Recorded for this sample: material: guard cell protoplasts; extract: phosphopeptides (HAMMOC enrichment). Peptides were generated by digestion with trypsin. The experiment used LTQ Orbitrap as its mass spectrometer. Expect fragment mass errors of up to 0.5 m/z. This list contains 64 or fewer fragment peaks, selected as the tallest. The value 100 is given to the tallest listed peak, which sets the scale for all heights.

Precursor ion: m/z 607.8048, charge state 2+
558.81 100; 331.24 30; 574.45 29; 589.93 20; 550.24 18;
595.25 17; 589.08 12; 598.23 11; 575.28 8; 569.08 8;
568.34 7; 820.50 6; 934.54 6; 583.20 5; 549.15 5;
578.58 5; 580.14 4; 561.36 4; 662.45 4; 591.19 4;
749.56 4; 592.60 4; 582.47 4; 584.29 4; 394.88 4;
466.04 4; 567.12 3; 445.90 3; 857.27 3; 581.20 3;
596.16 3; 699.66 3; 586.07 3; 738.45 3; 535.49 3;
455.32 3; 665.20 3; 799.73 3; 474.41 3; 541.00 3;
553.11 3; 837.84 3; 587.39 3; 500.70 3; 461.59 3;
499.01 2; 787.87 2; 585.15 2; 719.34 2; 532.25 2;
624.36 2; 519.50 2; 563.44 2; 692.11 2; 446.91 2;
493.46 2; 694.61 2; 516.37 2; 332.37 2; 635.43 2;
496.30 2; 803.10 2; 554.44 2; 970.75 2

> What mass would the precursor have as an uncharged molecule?
The m/z less the proton mass (1.00728), all multiplied by 2, is 1213.595 Da.

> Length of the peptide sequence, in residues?
The peptide has 11 residues.

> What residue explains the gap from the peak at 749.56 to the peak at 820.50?
A residue mass of 71.04, that of alanine (A), matches the observed gap of 70.94.

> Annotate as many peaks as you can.
474.41: y4, 561.36: y5 +S, 662.45: y6 +T, 749.56: y7 +S, 820.50: y8 +A, 934.54: y9 +N, 455.32: b5-H3PO4, 558.81: prec-H3PO4++

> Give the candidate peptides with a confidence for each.
S(ph)LNASTSTILK
Estimated confidence: 0.99